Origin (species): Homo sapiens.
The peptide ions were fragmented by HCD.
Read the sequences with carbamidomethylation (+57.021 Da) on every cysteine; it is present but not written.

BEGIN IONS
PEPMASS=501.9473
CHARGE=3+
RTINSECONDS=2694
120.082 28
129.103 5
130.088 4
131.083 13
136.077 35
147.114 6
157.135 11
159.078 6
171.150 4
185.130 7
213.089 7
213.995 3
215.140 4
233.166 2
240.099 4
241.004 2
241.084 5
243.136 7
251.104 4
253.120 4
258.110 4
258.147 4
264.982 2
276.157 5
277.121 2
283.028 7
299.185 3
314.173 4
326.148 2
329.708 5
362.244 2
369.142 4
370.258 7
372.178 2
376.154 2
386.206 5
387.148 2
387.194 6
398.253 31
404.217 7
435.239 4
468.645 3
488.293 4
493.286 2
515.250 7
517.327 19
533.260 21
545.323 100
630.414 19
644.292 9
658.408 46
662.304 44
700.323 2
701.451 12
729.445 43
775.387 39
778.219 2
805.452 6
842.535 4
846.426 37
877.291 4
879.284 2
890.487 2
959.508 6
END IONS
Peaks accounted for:
mz,ion
147.114,y1
276.157,y2
404.217,y3
533.260,y4
662.304,y5
775.387,y6
846.426,y7
959.508,y8
299.185,b3
398.253,b4
545.323,b5
658.408,b6
329.708,b6 2+
729.445,b7
842.535,b8
129.103,y1-H2O
130.088,y1-NH3
258.147,y2-H2O
386.206,y3-H2O
387.194,y3-NH3
515.250,y4-H2O
644.292,y5-H2O
370.258,a4
517.327,a5
630.414,a6
701.451,a7
157.135,int. LA-CO
185.130,int. LA
215.140,int. LE-CO
240.099,int. EQ-H2O
243.136,int. LE
258.110,int. EQ
314.173,int. ALE
372.178,int. LEE
120.082,immonium F
ID: RAAVFLALEEQEK
Est. probability: 99%
Theoretical neutral mass: 1502.8093 Da
Precursor mass error: +7.2 ppm
Share of listed intensity explained: 81%
Bonds covered: 10 of 12
Protein's organism: Homo sapiens
Measured neutral mass: 1502.820 Da
Order not shown by the fragments: R1-A3